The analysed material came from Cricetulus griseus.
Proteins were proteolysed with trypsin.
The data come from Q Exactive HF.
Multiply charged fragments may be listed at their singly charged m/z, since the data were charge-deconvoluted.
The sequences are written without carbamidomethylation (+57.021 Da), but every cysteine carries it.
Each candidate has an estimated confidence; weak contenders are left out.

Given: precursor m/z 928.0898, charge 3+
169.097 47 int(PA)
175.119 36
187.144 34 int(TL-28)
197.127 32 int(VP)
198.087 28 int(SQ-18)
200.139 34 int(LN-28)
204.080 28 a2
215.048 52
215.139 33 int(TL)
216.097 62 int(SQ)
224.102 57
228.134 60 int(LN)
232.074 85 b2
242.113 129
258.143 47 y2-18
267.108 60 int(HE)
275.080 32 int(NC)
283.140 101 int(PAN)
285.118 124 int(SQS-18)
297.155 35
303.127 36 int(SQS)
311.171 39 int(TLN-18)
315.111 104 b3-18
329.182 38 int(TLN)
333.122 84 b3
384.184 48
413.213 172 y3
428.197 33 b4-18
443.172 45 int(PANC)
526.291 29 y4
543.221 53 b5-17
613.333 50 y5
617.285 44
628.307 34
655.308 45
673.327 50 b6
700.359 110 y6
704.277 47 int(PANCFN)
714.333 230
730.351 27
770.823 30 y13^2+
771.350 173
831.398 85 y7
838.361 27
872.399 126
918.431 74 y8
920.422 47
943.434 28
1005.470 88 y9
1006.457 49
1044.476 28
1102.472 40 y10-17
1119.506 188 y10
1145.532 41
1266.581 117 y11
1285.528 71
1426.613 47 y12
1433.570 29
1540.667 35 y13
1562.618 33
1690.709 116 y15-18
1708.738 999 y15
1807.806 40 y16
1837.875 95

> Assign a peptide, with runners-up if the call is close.
ACTLNLSQSVPANCFNSSMSSIHEK 0.99